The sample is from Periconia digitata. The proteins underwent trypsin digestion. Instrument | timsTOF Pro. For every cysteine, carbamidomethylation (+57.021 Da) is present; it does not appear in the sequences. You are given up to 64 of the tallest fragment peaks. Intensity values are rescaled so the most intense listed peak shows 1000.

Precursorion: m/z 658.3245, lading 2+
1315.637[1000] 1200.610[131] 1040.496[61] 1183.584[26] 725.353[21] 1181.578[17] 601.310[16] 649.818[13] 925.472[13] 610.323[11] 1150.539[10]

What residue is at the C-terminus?
Lysine (K)

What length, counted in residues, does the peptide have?
It contains 11 residues.

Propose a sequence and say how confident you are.
DQRPIDLSDEK (99%)

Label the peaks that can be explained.
b5+ = 610.323, p-NH3++ = 649.818, b6+ = 725.353, b8+ = 925.472, b9+ = 1040.496, y10-NH3+ = 1183.584, y10+ = 1200.610, p+ = 1315.637